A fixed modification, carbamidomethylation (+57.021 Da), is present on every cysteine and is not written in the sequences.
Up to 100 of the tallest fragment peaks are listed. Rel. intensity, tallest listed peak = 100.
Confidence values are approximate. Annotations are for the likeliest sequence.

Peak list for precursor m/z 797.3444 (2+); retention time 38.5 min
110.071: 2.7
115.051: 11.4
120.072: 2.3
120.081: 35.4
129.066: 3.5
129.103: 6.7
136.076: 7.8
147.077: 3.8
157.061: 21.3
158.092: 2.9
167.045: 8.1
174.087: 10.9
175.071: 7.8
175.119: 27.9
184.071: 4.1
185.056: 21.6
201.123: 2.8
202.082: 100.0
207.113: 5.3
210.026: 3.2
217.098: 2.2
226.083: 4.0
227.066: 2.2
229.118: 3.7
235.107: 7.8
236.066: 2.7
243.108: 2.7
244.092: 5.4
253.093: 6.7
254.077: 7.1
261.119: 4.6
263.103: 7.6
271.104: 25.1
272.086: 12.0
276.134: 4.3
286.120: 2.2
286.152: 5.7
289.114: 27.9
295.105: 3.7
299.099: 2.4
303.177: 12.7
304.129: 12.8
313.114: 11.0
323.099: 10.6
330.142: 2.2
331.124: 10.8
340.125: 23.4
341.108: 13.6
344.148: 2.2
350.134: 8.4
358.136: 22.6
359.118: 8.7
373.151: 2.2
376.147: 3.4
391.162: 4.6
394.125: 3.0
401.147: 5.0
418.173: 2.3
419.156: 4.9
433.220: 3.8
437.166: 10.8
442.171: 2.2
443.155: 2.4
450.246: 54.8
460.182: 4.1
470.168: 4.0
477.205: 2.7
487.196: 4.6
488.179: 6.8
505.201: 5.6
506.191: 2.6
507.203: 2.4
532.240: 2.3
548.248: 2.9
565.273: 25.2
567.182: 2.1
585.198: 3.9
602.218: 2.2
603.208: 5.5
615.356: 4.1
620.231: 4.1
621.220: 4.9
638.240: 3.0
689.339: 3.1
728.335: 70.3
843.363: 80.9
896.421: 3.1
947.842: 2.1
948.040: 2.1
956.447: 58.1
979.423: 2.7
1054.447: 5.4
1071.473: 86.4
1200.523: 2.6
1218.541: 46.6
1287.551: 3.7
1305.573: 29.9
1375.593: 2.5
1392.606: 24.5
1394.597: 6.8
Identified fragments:
120.081	Imm-F
136.076	Imm-Y
147.077	SS-CO internal
157.061	SS-H2O internal
158.092	y1-NH3
174.087	a2
175.071	SS internal
175.119	y1
184.071	b2-H2O
185.056	b2-NH3
201.123	DL-CO internal
202.082	b2
207.113	SF-CO internal
217.098	SF-H2O internal
229.118	DL internal
235.107	SF internal
261.119	a3
263.103	FD internal
271.104	b3-H2O
272.086	b3-NH3
276.134	FQ internal
286.152	y2-NH3
289.114	b3
303.177	y2
344.148	DLD internal
350.134	SFD internal
358.136	b4-H2O
359.118	b4-NH3
376.147	b4
391.162	DFQ internal
394.125	DYD internal
433.220	y3-NH3
437.166	SSFD internal
450.246	y3
505.201	b5-H2O
506.191	b5-NH3
548.248	y4-NH3
565.273	y4
620.231	b6-H2O
621.220	b6-NH3
638.240	b6
728.335	y5
843.363	y6
956.447	y7
1054.447	y8-NH3
1071.473	y8
1200.523	y9-H2O
1218.541	y9
1305.573	y10
1392.606	y11
Assignment: SNSSFDLDYDFQR (confident)
Modified residues: none | Elemental formula: C69H96N18O26 | Calculated mass: 1592.6743 Da | Mass error: -0.0 ppm | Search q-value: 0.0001 | Protein match: Isoform 3 of Heterogeneous nuclear ribonucleoproteins C1/C2 (HNRNPC, P07910-3) | Residues: 38-50 | Measured neutral mass: 1592.674 Da | Cleavage: one end was not made by the enzyme

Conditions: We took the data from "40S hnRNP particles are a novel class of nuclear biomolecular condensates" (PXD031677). Sample origin: Homo sapiens. The proteins were cleaved with trypsin.